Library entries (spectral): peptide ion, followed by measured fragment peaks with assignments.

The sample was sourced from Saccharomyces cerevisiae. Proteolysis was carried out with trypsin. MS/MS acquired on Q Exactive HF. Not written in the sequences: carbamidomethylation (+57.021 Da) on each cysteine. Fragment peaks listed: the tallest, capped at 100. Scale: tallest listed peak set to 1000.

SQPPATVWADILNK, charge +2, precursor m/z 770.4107
110.072		286
115.086		48
117.832		47
120.081		634
124.204		47
126.055		59
129.102		555 [y1-H2O]
136.076		203
141.102		94
147.113		294 [y1]
155.082		81
159.092		88 [immonium W]
164.034		53
167.081		42
169.097		232
173.129		241
177.102		108
181.061		226
183.149		229
186.087		51
187.072		54
195.113		64
197.128		73
199.071		84 [b2-NH3]
201.123		329
205.097		65
209.092		201
213.415		356
216.098		630 [b2]
226.118		288
229.118		90
233.164		92
237.816		55
243.133		107
244.129		212 [y2-NH3]
252.134		215
261.156		530 [y2]
265.119		59
266.150		192 [int PPA]
269.125		93
284.161		48
285.155		60 [a3]
294.181		67
300.155		64 [int ADI]
323.208		55
339.202		72
349.186		169
356.122		64
367.196		217 [int PPAT]
373.151		102 [int WAD]
374.240		178 [y3]
389.181		55
410.972		47
438.270		101
448.257		106
458.238		58 [int ATVW]
466.266		258 [int PPATV]
486.237		66 [int WADI]
487.321		100 [y4]
494.268		60
510.253		86
572.325		53
652.345		108 [int PPATVW]
663.362		72
711.381		67
723.392		57
741.358		183
820.401		53
838.409		1000
859.463		347 [y7]
950.648		54
951.494		190
1130.616		62 [y10]
1227.672		65 [y11]
Confidence: 99%

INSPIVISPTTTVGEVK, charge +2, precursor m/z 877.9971
127.181		86
129.102		756 [y1-H2O]
132.081		127
136.076		713
143.118		81
145.419		86
147.113		168 [y1]
155.081		117
158.092		109
159.092		377
167.082		89
169.134		604
173.092		166
183.149		872
186.125		94
195.076		92
197.128		711
200.103		157
201.123		164
204.135		354
209.140		114
211.144		1000
215.139		131
216.098		172
225.098		113
228.134		445 [b2]
233.426		91
235.108		182
237.135		319
243.134		143
244.093		484
270.145		125
273.119		148
274.119		334
280.165		480
286.140		123
295.164		539
298.176		466
301.114		95
302.162		126
310.212		692
315.165		617 [b3]
320.171		456
324.166		164
333.178		112
338.182		586
341.220		124
351.167		85
357.176		98
360.191		187
365.182		115
367.197		142
383.192		144
395.192		197 [b4-NH3]
432.245		514 [y4]
437.252		132
446.260		154
491.285		143
492.288		198
511.286		84
531.312		131 [y5]
540.294		536
559.345		176
569.290		107
584.290		95
599.255		88
655.317		193
747.346		114
755.359		112
931.509		739 [y9]
968.481		691
990.431		153
1018.541		828 [y10]
1105.460		134
1131.622		395 [y11]
1230.694		162 [y12]
1252.510		85
1268.525		153
1318.679		333
1379.932		103
Confidence: 99%